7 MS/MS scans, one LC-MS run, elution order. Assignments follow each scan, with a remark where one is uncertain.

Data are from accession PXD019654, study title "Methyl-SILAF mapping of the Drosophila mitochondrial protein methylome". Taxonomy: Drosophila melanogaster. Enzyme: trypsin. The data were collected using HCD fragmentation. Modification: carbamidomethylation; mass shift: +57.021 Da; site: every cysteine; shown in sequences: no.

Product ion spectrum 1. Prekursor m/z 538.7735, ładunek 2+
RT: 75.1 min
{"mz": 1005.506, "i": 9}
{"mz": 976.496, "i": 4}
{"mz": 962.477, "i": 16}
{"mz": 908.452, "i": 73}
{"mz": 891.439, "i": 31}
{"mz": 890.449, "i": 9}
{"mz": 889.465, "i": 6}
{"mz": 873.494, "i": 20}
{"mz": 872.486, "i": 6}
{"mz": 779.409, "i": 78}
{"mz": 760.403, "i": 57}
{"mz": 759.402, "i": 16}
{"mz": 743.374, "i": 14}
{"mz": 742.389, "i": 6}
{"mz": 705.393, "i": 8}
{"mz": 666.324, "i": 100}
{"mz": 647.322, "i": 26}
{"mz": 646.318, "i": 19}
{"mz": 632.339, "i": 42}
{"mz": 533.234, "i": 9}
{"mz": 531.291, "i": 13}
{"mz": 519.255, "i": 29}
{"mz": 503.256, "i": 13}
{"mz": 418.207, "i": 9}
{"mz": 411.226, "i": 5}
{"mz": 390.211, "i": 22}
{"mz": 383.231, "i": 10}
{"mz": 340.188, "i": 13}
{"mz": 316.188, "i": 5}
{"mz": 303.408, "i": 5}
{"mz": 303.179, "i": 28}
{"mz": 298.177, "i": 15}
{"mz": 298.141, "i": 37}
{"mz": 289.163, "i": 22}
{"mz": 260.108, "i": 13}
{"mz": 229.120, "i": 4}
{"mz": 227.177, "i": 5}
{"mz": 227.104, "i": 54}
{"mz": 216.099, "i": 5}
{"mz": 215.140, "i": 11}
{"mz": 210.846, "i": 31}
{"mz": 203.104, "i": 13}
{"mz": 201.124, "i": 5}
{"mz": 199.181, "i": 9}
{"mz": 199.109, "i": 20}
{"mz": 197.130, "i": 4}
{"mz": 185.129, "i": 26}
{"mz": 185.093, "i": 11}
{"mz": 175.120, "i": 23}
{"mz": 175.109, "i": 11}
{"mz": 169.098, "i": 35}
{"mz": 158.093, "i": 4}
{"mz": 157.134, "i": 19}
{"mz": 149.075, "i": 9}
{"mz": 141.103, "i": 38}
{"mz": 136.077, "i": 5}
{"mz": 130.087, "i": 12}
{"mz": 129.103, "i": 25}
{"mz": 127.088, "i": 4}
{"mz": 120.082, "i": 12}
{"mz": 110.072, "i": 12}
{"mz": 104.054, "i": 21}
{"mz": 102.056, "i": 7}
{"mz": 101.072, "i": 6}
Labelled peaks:
| m/z | ion |
|---|---|
| 175.120 | y1 +R |
| 303.179 | y2 +Q |
| 390.211 | y3 +S |
| 519.255 | y4 +E |
| 666.324 | y5 +F |
| 779.409 | y6 +I |
| 908.452 | y7 +E |
| 1005.506 | y8 +P |
| 503.256 | y8++ |
| 169.098 | b2 +AP |
| 298.141 | b3 +E |
| 411.226 | b4 +I |
| 158.093 | y1-NH3 |
| 890.449 | y7-H2O |
| 141.103 | a2 |
| 383.231 | a4 |
| 199.109 | int(PE-CO) |
| 216.099 | int(SQ) |
| 227.104 | int(PE) |
| 340.188 | int(PEI) |
| 101.072 | imm Q |
| 102.056 | imm E |
| 120.082 | imm F |
Top hit: APEIFESQR
Conf.: near certain, 99%

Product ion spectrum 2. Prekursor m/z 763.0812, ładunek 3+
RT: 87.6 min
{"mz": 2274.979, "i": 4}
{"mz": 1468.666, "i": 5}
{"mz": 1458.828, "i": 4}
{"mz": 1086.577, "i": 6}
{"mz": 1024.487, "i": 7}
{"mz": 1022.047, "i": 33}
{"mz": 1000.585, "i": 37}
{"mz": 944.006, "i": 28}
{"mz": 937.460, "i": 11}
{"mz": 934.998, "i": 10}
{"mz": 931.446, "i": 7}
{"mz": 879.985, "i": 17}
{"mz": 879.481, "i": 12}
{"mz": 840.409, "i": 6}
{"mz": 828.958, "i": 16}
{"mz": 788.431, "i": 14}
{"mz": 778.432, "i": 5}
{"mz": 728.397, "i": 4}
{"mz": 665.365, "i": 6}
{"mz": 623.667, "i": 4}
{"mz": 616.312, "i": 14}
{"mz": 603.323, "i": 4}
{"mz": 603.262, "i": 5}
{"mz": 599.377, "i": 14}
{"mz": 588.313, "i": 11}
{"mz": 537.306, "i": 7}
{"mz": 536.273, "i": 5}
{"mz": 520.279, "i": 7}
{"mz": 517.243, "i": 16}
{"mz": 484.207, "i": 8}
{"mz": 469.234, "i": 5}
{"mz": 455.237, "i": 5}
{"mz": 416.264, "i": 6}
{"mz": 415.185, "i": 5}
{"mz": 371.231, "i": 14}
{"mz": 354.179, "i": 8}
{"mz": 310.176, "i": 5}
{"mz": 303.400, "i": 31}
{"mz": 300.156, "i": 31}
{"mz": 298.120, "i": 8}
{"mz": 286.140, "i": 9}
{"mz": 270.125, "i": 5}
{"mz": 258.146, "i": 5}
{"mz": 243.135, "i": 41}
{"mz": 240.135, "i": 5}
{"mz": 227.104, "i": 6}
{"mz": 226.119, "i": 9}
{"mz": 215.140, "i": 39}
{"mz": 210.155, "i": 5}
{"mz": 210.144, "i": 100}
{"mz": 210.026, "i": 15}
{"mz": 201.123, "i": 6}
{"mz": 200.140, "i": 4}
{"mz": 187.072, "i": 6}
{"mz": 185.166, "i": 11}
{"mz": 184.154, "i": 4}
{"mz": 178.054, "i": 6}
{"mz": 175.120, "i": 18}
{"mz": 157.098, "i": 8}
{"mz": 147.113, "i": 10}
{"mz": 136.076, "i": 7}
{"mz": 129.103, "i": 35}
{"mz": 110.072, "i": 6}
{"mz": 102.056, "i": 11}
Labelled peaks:
| m/z | ion |
|---|---|
| 175.120 | y1 +R |
| 599.377 | y10++ |
| 778.432 | y13++ +NED |
| 828.958 | y14++ +T |
| 879.481 | y15++ +T |
| 944.006 | y16++ +E |
| 1022.047 | y18++ +GV |
| 1086.577 | y19++ +E |
| 243.135 | b2 +LE |
| 300.156 | b3 +G |
| 934.998 | y16-H2O++ |
| 215.140 | a2 |
| 286.140 | int(EGV) |
| 415.185 | int(EGVE) |
| 102.056 | imm E |
| 879.985 | y15++ isotope |
Top hit: LEGVETTNEDQKLGVEIVRR with an M+2 precursor
Conf.: very likely, 90%

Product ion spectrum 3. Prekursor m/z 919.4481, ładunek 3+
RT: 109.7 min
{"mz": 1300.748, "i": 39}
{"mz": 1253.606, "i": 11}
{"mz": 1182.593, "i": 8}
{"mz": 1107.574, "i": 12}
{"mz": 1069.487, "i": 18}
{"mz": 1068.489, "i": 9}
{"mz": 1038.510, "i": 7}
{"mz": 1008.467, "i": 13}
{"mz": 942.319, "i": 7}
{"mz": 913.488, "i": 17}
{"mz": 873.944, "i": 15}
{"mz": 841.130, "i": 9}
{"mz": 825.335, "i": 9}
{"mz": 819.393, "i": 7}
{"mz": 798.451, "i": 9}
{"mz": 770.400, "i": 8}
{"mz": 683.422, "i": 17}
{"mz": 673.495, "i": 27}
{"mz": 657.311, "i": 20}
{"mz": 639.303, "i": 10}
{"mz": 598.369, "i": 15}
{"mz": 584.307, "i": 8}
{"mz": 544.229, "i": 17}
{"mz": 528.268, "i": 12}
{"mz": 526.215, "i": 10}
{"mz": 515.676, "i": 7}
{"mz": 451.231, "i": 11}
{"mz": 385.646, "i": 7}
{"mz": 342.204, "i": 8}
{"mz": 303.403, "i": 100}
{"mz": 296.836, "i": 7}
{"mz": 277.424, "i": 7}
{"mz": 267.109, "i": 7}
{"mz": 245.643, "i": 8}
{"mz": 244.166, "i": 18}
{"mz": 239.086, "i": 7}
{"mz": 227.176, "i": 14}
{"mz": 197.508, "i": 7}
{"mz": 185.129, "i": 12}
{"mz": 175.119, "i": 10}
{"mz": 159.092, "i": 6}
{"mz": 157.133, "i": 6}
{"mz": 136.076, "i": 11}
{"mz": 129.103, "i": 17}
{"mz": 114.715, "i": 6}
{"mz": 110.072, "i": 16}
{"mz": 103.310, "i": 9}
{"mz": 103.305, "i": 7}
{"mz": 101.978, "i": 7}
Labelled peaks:
| m/z | ion |
|---|---|
| 175.119 | y1 +R |
| 598.369 | y6 |
| 913.488 | y8 +WE |
| 1107.574 | y10 +GH |
| 873.944 | y15++ |
| 1038.510 | y18++ +DVD |
| 185.129 | b2 +AI |
| 451.231 | b4 +EH |
| 1008.467 | b9 |
| 157.133 | a2 |
| 110.072 | imm H |
| 136.076 | imm Y |
| 159.092 | imm W |
Top hit: AIEHIDDVDPLEYHGHWEPVGVAR with an M+2 precursor
Conf.: very likely, 90%

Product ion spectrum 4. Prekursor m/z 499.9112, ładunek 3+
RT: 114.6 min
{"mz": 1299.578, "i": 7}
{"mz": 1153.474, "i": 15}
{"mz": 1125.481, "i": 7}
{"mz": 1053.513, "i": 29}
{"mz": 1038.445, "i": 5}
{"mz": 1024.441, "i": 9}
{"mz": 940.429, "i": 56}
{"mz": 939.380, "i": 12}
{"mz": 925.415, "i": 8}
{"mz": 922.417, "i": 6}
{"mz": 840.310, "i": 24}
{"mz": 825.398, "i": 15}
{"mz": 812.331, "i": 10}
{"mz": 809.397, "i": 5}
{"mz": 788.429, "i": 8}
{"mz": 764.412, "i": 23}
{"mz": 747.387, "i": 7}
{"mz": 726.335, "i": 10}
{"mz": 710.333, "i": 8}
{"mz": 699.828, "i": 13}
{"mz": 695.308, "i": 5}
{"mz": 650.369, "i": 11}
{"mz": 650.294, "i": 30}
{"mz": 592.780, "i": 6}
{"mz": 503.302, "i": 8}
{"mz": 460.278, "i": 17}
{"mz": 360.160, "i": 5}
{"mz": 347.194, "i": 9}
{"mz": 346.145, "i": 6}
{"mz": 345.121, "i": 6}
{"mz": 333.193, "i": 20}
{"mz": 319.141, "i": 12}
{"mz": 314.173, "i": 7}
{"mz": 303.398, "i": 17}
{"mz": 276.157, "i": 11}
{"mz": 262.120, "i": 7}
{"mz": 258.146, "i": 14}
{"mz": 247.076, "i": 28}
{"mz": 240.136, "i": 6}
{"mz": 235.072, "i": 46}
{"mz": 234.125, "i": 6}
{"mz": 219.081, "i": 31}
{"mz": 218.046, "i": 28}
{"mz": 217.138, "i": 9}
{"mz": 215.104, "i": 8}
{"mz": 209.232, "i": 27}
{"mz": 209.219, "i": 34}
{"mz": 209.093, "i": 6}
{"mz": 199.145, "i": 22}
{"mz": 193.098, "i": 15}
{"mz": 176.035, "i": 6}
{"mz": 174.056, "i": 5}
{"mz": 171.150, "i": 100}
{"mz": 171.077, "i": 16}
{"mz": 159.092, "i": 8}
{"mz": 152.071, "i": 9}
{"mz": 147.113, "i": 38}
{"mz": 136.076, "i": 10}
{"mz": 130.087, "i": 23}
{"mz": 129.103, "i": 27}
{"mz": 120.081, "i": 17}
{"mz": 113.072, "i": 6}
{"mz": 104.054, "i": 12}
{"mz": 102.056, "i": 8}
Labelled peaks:
| m/z | ion |
|---|---|
| 147.113 | y1 +K |
| 276.157 | y2 +E |
| 347.194 | y3 +A |
| 460.278 | y4 +I |
| 940.429 | y8 |
| 1053.513 | y9 +I |
| 592.780 | y10++ +M |
| 1299.578 | y11 +D |
| 650.294 | y11++ |
| 699.828 | y12++ +V |
| 199.145 | b2 +VV |
| 314.173 | b3 +D |
| 695.308 | b6 +MID(+21.98) |
| 1038.445 | b9 +VED |
| 129.103 | y1-H2O |
| 130.087 | y1-NH3 |
| 258.146 | y2-H2O |
| 922.417 | y8-H2O |
| 171.150 | a2 |
| 346.145 | int(VDM) |
| 360.160 | int(DMI) |
| 102.056 | imm E |
| 104.054 | imm M |
Top hit: VVDMIDVEDIAEK and a sodium ion in place of a proton (+21.982 Da), position not fixed by the fragments
Conf.: very likely, 90%

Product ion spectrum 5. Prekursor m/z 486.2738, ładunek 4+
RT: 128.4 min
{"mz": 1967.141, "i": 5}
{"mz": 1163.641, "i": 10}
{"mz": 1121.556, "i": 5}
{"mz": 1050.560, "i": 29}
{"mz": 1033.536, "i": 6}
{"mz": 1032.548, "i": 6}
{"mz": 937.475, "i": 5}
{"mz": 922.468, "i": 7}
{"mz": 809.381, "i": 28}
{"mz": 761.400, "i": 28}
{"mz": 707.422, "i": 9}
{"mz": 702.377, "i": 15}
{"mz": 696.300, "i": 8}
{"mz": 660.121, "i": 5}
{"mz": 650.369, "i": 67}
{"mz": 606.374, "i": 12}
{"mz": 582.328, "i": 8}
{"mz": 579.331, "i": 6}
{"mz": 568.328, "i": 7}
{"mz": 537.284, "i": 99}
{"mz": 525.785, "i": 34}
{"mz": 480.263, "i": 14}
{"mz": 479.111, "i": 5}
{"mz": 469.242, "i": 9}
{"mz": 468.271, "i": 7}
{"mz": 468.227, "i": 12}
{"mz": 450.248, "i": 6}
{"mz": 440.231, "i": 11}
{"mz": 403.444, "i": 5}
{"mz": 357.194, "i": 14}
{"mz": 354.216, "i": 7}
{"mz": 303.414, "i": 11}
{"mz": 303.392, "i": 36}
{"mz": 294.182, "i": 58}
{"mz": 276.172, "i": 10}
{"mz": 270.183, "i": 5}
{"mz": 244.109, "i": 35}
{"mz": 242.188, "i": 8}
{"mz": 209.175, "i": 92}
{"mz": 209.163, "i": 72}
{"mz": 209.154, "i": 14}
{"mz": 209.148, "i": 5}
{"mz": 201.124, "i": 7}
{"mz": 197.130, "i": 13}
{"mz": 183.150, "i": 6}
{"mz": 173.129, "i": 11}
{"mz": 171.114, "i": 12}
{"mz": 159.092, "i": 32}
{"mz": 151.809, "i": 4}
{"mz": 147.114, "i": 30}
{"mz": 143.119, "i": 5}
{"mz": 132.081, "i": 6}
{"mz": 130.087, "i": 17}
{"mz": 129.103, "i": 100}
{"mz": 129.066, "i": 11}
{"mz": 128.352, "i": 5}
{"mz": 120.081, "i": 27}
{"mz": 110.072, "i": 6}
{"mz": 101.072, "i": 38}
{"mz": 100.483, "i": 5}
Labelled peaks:
| m/z | ion |
|---|---|
| 147.114 | y1 +K |
| 294.182 | y2 +F |
| 480.263 | y3 +W |
| 537.284 | y4 +G |
| 650.369 | y5 +I |
| 242.188 | b2 +IK |
| 606.374 | b5 +LNH |
| 707.422 | b6 +T |
| 354.216 | b6++ |
| 468.271 | b8++ +LN(+0.98) |
| 1050.560 | b9 +D |
| 525.785 | b9++ |
| 1163.641 | b10 +L |
| 582.328 | b10++ |
| 129.103 | y1-H2O |
| 130.087 | y1-NH3 |
| 276.172 | y2-H2O |
| 761.400 | y6-NH3 |
| 1032.548 | b9-H2O |
| 1033.536 | b9-NH3 |
| 143.119 | int(IG-CO) |
| 171.114 | int(IG) |
| 244.109 | int(GW) |
| 357.194 | int(IGW) |
| 101.072 | imm Q |
| 110.072 | imm H |
| 120.081 | imm F |
| 159.092 | imm W |
Top hit: IKLNHTLN(+0.98)DLQIGWFK with an M+1 precursor
Conf.: very likely, 90%

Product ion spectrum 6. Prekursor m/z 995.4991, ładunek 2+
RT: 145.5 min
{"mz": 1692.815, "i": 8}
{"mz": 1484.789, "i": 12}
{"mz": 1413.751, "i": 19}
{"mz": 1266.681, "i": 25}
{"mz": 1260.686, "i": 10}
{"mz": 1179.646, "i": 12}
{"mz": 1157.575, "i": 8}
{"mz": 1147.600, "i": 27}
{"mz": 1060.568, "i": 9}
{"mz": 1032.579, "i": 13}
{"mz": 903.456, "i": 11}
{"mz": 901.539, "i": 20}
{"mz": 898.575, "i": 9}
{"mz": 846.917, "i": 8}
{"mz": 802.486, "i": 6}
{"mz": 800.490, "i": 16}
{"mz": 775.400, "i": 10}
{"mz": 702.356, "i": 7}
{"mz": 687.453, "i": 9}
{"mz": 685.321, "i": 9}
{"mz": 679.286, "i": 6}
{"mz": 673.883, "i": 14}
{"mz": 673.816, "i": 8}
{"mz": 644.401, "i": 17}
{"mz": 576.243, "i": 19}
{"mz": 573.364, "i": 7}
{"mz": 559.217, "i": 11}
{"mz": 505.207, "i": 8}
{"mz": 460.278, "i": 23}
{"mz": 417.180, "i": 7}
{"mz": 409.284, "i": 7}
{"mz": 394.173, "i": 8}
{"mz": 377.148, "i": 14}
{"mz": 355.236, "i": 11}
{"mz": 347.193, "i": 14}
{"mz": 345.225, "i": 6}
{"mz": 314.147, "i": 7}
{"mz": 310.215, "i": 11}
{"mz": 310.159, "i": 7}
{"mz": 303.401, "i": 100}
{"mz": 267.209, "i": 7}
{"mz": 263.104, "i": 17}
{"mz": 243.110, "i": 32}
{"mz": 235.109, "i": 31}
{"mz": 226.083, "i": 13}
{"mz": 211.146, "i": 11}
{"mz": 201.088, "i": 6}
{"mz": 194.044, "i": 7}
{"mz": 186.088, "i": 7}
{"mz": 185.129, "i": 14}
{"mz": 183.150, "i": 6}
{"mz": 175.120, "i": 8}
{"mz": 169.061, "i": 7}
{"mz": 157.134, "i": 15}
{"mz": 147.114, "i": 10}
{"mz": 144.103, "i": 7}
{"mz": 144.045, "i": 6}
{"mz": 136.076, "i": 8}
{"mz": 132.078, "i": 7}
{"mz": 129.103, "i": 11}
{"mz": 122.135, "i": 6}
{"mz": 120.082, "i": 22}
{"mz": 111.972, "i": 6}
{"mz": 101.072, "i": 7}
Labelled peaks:
| m/z | ion |
|---|---|
| 147.114 | y1 +K |
| 347.193 | y3 +AE |
| 460.278 | y4 +L |
| 573.364 | y5 +L |
| 644.401 | y6 +A |
| 800.490 | y8 +GV |
| 901.539 | y9 +T |
| 1032.579 | y10 +M |
| 1179.646 | y11 +F |
| 1266.681 | y12 +S |
| 1413.751 | y13 +F |
| 1484.789 | y14 +A |
| 263.104 | b2 +DF |
| 377.148 | b3 +N |
| 505.207 | b4 +Q |
| 576.243 | b5 +A |
| 129.103 | y1-H2O |
| 559.217 | b5-NH3 |
| 235.109 | a2 |
| 314.147 | int(NQA) |
| 101.072 | imm Q |
| 120.082 | imm F |
Top hit: DFNQAFSFMTGVALLAEK with an M+1 precursor
Conf.: near certain, 99%

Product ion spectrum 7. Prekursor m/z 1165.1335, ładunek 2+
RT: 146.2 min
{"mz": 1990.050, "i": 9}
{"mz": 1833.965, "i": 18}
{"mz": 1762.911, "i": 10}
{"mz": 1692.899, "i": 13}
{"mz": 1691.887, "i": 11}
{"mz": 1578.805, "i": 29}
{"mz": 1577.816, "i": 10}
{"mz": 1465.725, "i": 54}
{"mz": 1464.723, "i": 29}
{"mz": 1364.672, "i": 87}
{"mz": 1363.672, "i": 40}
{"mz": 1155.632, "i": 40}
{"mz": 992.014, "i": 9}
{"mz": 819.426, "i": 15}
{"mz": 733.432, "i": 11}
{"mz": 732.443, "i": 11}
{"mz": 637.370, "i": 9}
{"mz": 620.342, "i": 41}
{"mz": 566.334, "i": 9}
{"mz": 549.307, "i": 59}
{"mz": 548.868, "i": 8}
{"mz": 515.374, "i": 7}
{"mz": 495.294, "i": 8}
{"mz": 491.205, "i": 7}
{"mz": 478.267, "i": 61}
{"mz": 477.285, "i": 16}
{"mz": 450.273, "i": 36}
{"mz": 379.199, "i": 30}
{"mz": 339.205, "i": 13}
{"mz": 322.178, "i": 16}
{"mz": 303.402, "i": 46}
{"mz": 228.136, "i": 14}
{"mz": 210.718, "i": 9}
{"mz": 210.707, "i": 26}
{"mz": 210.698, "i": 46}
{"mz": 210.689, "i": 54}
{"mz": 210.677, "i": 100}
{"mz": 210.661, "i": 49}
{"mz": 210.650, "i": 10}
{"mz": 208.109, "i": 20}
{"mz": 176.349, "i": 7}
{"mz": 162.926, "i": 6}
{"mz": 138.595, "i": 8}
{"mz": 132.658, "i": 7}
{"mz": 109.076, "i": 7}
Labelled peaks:
| m/z | ion |
|---|---|
| 819.426 | y7 |
| 1364.672 | y11 |
| 1465.725 | y12 +T |
| 1578.805 | y13 +I |
| 1691.887 | y14 +L |
| 1762.911 | y15 +A |
| 1833.965 | y16 +A |
| 1990.050 | y18 +GV |
| 339.205 | b3 +QPI |
| 495.294 | b5 +GV |
| 566.334 | b6 +A |
| 637.370 | b7 +A |
| 208.109 | b2-H2O |
| 322.178 | b3-NH3 |
| 379.199 | b4-NH3 |
| 477.285 | b5-H2O |
| 478.267 | b5-NH3 |
| 549.307 | b6-NH3 |
| 620.342 | b7-NH3 |
| 732.443 | b8-H2O |
| 733.432 | b8-NH3 |
| 1155.632 | precursor-H2O++ |
| 228.136 | int(GVA) |
| 1692.899 | y14 isotope |
Top hit: QPIGVAALITPWN(+0.98)FPMAMITR with an M+1 precursor
Conf.: likely, 80%
Other candidates: QPIGVAALITPWNFPMAMITR with an M+2 precursor (long shot, 10%)
A deamidated peptide is hard to tell from a heavier isotope of the unmodified one.